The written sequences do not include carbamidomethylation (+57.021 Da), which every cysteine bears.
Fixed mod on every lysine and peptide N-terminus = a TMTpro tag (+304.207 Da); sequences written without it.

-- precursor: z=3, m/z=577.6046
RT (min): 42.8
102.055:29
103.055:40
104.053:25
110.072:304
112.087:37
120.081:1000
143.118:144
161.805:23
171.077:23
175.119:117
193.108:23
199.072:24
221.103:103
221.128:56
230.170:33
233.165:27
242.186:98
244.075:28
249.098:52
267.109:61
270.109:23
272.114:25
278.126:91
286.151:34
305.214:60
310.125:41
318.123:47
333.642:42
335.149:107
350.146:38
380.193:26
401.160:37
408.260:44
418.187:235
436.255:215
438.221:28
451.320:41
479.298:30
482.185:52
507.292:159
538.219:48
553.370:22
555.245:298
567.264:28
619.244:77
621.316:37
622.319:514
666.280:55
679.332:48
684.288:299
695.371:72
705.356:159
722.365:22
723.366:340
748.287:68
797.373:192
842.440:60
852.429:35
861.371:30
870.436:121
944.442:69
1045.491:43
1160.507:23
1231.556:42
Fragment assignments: 175.119 y1+; 335.149 y2+; 482.185 y3+; 619.244 y4+; 310.125 y4++; 748.287 y5+; 861.371 y6+; 555.245 y8++; 436.255 b1+; 507.292 b2+; 622.319 b3+; 723.366 b4+; 870.436 b5+; 318.123 y2-NH3+; 418.187 y3-CH4SO+; 278.126 y4-CH4SO++; 684.288 y5-CH4SO+; 797.373 y6-CH4SO+; 944.442 y7-CH4SO+; 1045.491 y8-CH4SO+; 1231.556 y10-CH4SO+; 705.356 b4-H2O+; 852.429 b5-H2O+; 408.260 a1+; 479.298 a2+; 695.371 a4+; 842.440 a5+; 249.098 internal EH-H2O; 267.109 internal EH; 380.193 internal LEH; 102.055 immonium E; 104.053 immonium M; 110.072 immonium H; 112.087 immonium R-NH3; 120.081 immonium F; 305.214 cleaved tag
Ranking:
1. MADTFLEHM[+15.9949]CR [0.99]
Modified residues: oxidation on M9; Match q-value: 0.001; Source protein: Pyruvate kinase PKM (PKM, P14618); Protein positions: 22-32; Species: Homo sapiens; Order taken from the database: none

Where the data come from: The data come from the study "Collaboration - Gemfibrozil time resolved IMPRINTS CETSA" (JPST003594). The sample was prepared from Homo sapiens. Sample details: strain: PC3; fraction: 8. Proteins were subjected to digestion with trypsin. Spectra were recorded on Q Exactive using HCD fragmentation.